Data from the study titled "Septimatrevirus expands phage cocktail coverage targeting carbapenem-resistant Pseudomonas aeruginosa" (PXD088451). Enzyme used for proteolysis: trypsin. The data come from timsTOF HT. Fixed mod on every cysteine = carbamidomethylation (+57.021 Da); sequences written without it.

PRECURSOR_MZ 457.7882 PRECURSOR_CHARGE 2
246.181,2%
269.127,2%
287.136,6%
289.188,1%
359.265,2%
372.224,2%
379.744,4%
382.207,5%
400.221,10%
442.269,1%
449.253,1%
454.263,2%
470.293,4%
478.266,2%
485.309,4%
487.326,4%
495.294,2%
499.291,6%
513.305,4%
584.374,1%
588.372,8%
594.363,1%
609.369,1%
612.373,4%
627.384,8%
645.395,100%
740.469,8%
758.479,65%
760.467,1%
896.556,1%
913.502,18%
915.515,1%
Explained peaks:
* 246.18 = y_2+ +VK
* 359.27 = y_3+ +I
* 487.33 = y_4+ +Q
* 588.37 = y_5+ +T
* 645.40 = y_6+ +G
* 758.48 = y_7+ +I
* 379.74 = y_7++
* 470.29 = y_4-NH3+
* 627.38 = y_6-H2O+
* 740.47 = y_7-H2O+
* 269.13 = GTQ-H2O internal
* 287.14 = GTQ internal
* 400.22 = IGTQ internal
* 442.27 = TQIV internal
Best hit: GVIGTQIVK
Assignment confidence: high
Modified residues: none
Formula: C41H75N11O12
Calculated mass: 913.5597 Da
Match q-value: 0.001
Order taken from the database: G1-V2, V8-K9